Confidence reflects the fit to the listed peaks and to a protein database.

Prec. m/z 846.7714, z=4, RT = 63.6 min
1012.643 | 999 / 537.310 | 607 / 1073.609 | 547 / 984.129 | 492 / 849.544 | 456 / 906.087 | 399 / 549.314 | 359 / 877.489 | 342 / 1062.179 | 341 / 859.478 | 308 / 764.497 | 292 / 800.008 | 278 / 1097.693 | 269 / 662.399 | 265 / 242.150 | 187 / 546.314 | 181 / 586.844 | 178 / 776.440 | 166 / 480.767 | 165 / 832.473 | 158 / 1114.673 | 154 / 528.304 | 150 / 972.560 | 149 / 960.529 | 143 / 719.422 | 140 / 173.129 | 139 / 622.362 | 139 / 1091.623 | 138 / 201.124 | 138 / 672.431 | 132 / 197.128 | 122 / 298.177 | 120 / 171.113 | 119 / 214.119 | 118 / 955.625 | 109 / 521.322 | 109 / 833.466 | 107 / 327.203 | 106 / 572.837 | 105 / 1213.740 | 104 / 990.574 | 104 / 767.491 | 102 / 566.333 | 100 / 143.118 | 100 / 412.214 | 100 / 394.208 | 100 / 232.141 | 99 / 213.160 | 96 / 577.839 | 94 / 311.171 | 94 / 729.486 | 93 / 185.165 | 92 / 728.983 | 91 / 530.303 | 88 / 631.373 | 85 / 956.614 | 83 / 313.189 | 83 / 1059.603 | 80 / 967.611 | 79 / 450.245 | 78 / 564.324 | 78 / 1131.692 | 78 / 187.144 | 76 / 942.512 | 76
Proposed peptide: LQAHVLGGTLTVAVGGVLVAALLVFTVALLVRGR, 0.99
Modified residues: none | Calculated monoisotopic mass: 3383.0544 Da | Intensity explained: 81% | Protein: Leucine-rich repeat and fibronectin type-III domain-containing protein 4 (LRFN4, Q6PJG9) | Residues the ladder does not order: L1-Q2, A21-L22, L23-V24, F25-R32, G33-R34
Interpreted peaks:
1012.643 | 999 y20++ / 537.310 | 607 b11-H2O++ / 1073.609 | 547 b11-H2O / 984.129 | 492 y19++ / 849.544 | 456 y16++ / 906.087 | 399 y17++ / 549.314 | 359 b5 / 877.489 | 342 b9 / 1062.179 | 341 y21++ / 859.478 | 308 b9-H2O / 764.497 | 292 y14++ / 800.008 | 278 y15++ / 1097.693 | 269 y22++ / 662.399 | 265 b6 / 242.150 | 187 b2 / 546.314 | 181 b11++ / 586.844 | 178 b12-H2O++ / 776.440 | 166 b8 / 480.767 | 165 unassigned / 832.473 | 158 unassigned / 1114.673 | 154 y10-NH3 / 528.304 | 150 unassigned / 972.560 | 149 b10-H2O / 960.529 | 143 unassigned / 719.422 | 140 b7 / 173.129 | 139 internal TV-CO / 622.362 | 139 b13-H2O++ / 1091.623 | 138 b11 / 201.124 | 138 internal TV / 672.431 | 132 y12++ / 197.128 | 122 unassigned / 298.177 | 120 unassigned / 171.113 | 119 internal LG / 214.119 | 118 internal VGG / 955.625 | 109 y18++ / 521.322 | 109 a5 / 833.466 | 107 unassigned / 327.203 | 106 internal VLGG / 572.837 | 105 unassigned / 1213.740 | 104 y11-NH3 / 990.574 | 104 b10 / 767.491 | 102 y7-NH3 / 566.333 | 100 unassigned / 143.118 | 100 internal LG-CO / 412.214 | 100 unassigned / 394.208 | 100 unassigned / 232.141 | 99 y2 / 213.160 | 96 internal VL / 577.839 | 94 unassigned / 311.171 | 94 unassigned / 729.486 | 93 unassigned / 185.165 | 92 internal VL-CO / 728.983 | 91 unassigned / 530.303 | 88 unassigned / 631.373 | 85 b13++ / 956.614 | 83 unassigned / 313.189 | 83 b3 / 1059.603 | 80 unassigned / 967.611 | 79 y9-NH3 / 450.245 | 78 b4 / 564.324 | 78 unassigned / 1131.692 | 78 y10 / 187.144 | 76 unassigned / 942.512 | 76 unassigned

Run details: Sample species: Homo sapiens. Fragmentation was done with HCD.